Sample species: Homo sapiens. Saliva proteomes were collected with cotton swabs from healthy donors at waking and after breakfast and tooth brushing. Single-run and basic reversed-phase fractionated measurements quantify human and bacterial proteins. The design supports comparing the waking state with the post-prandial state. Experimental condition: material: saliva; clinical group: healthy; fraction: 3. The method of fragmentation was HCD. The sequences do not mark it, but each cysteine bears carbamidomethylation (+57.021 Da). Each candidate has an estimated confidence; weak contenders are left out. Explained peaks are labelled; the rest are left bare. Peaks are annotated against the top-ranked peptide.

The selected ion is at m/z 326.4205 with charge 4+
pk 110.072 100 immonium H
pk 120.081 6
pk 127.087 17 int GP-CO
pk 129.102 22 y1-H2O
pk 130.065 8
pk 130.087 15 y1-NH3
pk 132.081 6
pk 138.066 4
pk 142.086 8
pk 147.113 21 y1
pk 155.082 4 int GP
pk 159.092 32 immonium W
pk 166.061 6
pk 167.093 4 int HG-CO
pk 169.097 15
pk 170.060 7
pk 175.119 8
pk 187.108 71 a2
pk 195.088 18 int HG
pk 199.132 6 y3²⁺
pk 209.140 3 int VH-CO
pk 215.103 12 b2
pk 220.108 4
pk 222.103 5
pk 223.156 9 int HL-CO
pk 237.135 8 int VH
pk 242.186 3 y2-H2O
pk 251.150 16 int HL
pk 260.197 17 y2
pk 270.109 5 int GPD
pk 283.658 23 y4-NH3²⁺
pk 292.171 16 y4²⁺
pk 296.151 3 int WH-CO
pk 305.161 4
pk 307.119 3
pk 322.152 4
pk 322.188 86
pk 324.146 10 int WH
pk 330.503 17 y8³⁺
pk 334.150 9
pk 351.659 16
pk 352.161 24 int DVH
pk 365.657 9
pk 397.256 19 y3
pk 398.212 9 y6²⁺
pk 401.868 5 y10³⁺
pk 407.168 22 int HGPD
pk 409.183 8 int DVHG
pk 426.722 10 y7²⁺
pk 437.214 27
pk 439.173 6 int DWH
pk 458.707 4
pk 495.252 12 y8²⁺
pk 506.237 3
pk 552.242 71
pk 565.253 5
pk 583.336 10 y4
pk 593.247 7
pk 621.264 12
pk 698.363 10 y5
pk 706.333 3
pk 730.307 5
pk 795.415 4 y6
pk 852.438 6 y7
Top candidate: VDVHGPDWHLK
Assignment confidence: 99%
Monoisotopic mass: 1301.6517 Da; Protein match: Neuroblast differentiation-associated protein AHNAK (AHNAK, Q09666); Taxon: Homo sapiens; Neutral mass: 1301.653 Da; Residues the ladder does not order: none